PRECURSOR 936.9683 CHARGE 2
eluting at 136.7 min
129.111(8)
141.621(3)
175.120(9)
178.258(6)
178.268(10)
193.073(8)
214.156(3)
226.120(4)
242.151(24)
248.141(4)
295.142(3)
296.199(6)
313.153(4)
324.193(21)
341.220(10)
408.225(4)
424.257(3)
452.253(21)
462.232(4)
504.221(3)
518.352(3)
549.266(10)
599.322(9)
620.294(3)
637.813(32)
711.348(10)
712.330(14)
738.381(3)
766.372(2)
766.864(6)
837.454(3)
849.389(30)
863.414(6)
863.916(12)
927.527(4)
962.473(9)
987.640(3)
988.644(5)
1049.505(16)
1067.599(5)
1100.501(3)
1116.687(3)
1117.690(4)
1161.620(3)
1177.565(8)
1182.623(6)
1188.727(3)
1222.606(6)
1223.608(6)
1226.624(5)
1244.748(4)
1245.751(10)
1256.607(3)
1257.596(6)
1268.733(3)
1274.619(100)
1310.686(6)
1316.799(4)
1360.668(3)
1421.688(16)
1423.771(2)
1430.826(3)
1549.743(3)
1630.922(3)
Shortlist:
- (pyro)-QVIQFPQSIHYSSAER (near certain)
Elemental formula: C84H125N23O26
Theoretical neutral mass: 1871.9166 Da
Intensity explained: 70%
Cleavages seen: 11 of 15
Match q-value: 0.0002
Observed mass: 1871.922 Da
Ions assigned:
y(1): 175.120
int IQ-28: 214.156
int PQ: 226.120
int IQ: 242.151
int PQS-18: 295.142
a(3): 296.199
int PQS: 313.153
b(3): 324.193
int VIQ: 341.220
a(4): 424.257
b(4): 452.253
y(4): 462.232
y(5): 549.266
b(5): 599.322
y(11)(2+): 637.813
y(12)(2+): 711.348
y(6): 712.330
y(13)-18(2+): 766.372
y(13)-17(2+): 766.864
y(7): 849.389
y(8): 962.473
y(9): 1049.505
b(10): 1161.620
y(10): 1177.565
y(11)-18: 1256.607
y(11)-17: 1257.596
y(11): 1274.619
y(12): 1421.688
y(13): 1549.743

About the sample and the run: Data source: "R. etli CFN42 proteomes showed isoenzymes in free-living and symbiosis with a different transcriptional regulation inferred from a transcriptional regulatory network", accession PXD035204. Sample source (organism): Rhizobium etli CFN 42. Sample details: strain: CFN42; material: bacteroids from root nodules; setting: symbiosis with Phaseolus vulgaris; time: 18 days post-inoculation. Proteolysis was carried out with trypsin. Recorded with HCD fragmentation (instrument: LTQ).